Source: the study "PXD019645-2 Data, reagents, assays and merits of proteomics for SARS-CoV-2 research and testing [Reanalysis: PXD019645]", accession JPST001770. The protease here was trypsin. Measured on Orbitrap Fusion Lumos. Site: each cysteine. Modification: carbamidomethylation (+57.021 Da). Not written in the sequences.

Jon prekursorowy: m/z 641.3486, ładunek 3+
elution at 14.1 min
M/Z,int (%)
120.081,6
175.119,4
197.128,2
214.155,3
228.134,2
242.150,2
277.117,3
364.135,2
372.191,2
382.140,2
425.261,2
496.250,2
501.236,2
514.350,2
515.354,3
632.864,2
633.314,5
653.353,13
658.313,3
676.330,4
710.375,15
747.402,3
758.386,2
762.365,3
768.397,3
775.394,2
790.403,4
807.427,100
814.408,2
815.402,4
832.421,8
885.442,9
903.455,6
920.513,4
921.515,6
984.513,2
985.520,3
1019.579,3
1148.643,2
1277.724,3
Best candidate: QLFESAVGAVLPGPMLHR
Certainty: near certain
Calculated mass: 1921.0244 Da
Intensity explained: 84%
Backbone bonds with an ion: 11 of 17
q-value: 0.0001
Order not fixed by the main ion series: Q1-L2, F3-A6, P14-M15, L16-H17
Explained peaks: 807.427 = y7; 710.375 = y6; 653.353 = y5; 885.442 = b9-18; 832.421 = b8; 903.455 = b9; 120.081 = imm F; 633.314 = int PGPMLH; 790.403 = y7-17; 920.513 = y8; 676.330 = b6; 175.119 = y1; 214.155 = a2; 1019.579 = y9; 277.117 = int FE; 747.402 = a7; 658.313 = b6-18; 228.134 = int AVG; 814.408 = b8-18; 775.394 = b7; 372.191 = b3-17; 984.513 = b10-18; 425.261 = y3; 242.150 = b2; 501.236 = b4-17